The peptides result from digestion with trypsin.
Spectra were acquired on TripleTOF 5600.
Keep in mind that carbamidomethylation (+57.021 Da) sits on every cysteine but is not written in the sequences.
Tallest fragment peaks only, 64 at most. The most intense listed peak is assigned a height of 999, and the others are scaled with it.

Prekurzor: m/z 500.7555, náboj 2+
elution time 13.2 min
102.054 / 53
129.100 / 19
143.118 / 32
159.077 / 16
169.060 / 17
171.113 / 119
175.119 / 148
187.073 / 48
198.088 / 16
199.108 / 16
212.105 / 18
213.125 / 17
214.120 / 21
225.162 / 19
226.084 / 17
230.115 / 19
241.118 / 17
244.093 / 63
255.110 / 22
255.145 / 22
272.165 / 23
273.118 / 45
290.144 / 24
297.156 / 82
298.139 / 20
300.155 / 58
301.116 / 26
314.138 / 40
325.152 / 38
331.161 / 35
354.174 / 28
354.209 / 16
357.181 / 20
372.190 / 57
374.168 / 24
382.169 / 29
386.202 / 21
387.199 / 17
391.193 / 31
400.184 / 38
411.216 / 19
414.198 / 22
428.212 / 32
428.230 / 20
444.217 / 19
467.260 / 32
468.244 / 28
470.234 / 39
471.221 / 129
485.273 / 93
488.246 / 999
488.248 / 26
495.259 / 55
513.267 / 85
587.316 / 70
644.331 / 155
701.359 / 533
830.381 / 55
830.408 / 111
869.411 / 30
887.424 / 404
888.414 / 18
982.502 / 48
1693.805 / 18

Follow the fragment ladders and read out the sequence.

Precursor m/z = 500.7555, charge = 2+, neutral mass = 999.496 Da.

y-ion series, C-terminus onward, starting at 19.018 (water plus a proton):
y1 175.119: +156.101 = R
y2 290.144: +115.025 = D
y3 391.193: +101.049 = T
y4 488.246: +97.053 = P
y5 587.316: +99.070 = V
y6 644.331: +57.015 = G
y7 701.359: +57.028 = G
y8 830.408: +129.049 = E
y9 887.424: +57.016 = G
The gap from the last y ion to the whole peptide (MH+) is 113.08, which corresponds to L/I

Take a proton (1.007) as the start and read the b series from the N-terminus:
b2 171.113: +170.106 = a gap that fits A + V, or G + L/I (order open)
b3 300.155: +129.042 = E
b4 357.181: +57.026 = G
b5 414.198: +57.017 = G
b6 513.267: +99.069 = V

Matched to LGEGGVPTDR, 999.499 Da calc. Telling L from I takes more than these masses.

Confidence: 99%
Peak labels: y1 = 175.12, y2 = 290.14, y3 = 391.19, y4 = 488.25, y5 = 587.32, y6 = 644.33, y7 = 701.36, y8 = 830.41, y9 = 887.42, y9^2+ = 444.22, b2 = 171.11, b3 = 300.16, b4 = 357.18, b5 = 414.20, b6 = 513.27, y2-NH3 = 273.12, y3-NH3 = 374.17, y4-H2O = 470.23, y4-NH3 = 471.22, y9-H2O = 869.41, b6-H2O = 495.26, a2 = 143.12, a3 = 272.17, a5 = 386.20, a6 = 485.27, GE-CO internal = 159.08, GE-H2O internal = 169.06, GE internal = 187.07, PT internal = 199.11, GGV internal = 214.12, GEG-H2O internal = 226.08, GEG internal = 244.09, GEGG internal = 301.12, imm(E) = 102.05